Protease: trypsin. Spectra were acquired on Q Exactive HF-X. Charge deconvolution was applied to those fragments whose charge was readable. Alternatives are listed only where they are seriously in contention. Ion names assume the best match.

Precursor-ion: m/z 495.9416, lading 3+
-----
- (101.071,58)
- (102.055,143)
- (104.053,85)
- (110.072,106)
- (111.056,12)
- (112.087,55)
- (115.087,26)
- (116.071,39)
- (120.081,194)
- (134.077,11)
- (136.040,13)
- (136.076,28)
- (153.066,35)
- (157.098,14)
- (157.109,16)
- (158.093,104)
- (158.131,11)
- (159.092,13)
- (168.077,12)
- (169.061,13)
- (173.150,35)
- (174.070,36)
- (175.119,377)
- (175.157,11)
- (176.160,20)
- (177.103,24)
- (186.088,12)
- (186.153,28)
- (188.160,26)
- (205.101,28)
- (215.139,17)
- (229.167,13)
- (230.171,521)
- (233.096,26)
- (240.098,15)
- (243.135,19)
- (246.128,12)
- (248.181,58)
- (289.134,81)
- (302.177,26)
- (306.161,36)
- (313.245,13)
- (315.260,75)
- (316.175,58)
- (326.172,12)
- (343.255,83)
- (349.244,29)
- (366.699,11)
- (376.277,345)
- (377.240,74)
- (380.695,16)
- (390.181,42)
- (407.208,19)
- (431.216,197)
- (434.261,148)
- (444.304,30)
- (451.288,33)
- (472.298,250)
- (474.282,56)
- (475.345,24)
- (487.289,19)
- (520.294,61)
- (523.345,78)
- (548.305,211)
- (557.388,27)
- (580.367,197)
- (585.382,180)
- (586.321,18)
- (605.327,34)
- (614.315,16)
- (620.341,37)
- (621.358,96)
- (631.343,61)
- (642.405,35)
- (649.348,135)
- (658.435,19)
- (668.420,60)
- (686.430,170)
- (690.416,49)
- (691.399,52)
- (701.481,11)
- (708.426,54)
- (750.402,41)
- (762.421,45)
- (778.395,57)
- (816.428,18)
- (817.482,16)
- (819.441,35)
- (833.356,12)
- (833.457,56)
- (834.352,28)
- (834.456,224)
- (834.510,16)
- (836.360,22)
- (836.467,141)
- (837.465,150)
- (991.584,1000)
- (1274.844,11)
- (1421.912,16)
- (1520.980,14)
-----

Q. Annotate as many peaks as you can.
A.
* 101.07 = immonium Q
* 102.06 = immonium E
* 120.08 = immonium F
* 230.17 = tag ion
* 349.24 = a1
* 376.28 = y1
* 377.24 = b1
* 434.26 = b2
* 523.35 = y2
* 548.31 = b3
* 580.37 = y3
* 621.36 = a4
* 631.34 = b4-H2O
* 649.35 = b4
* 690.42 = y4-H2O
* 691.40 = y4-NH3
* 708.43 = y4
* 750.40 = a5
* 778.40 = b5
* 837.47 = y5

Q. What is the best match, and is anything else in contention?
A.
1. [+229.1629]-FGNTEQGFK[+229.1629] | very high

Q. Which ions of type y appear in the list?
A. y1, y2, y3, y4 and y5.

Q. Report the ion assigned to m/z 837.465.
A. The signal at m/z 837.465 corresponds to y5, namely the last 5 residues (EQGFK), charge 1+.

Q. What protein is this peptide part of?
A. E3 SUMO-protein ligase RanBP2 (RANBP2, P49792), residues 1852 to 1860.